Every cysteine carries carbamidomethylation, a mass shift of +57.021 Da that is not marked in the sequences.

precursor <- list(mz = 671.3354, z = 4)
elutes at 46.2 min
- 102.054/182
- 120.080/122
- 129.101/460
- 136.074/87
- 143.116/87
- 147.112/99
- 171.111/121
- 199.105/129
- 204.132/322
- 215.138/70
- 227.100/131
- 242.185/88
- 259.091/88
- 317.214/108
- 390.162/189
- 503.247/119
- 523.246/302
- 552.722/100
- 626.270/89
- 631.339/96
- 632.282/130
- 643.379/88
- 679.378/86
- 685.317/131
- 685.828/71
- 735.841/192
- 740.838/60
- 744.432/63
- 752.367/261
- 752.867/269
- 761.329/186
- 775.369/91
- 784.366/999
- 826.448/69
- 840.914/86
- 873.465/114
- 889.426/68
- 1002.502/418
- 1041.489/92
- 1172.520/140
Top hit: LKPEYLEELPTMM(+15.99)QHFSQFLGK (fair, 70%); LKPEYLEELPTM(+15.99)MQHFSQFLGK (speculative, 30%)
The doubt is over which residue is modified.
Precursor neutral mass: 2681.312 Da
Annotation (best match):
- y1, 147.11
- y2, 204.13
- y3, 317.21
- y6, 679.38
- y7, 826.45
- y11^2+, 685.32
- y12^2+, 735.84
- y13^2+, 784.37
- y13^3+, 523.25
- y14^2+, 840.91
- b2, 242.19
- b5, 631.34
- b6, 744.43
- b7, 873.47
- b8, 1002.50
- y1-H2O, 129.10
- y13-CH4SO^2+, 752.37
- y13-H2O^2+, 775.37
- internal-LG-CO, 143.12
- internal-LG, 171.11
- internal-PT, 199.11
- internal-PE, 227.10
- internal-EE, 259.09
- internal-PEY, 390.16
- internal-PEYL, 503.25
- internal-PEYLEE, 761.33
- Imm-E, 102.05
- Imm-F, 120.08
- Imm-Y, 136.07
- y13-CH4SO^2+ M+1, 752.87

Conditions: The analysed material came from Homo sapiens. Digested with trypsin. Which fragmentation method? HCD.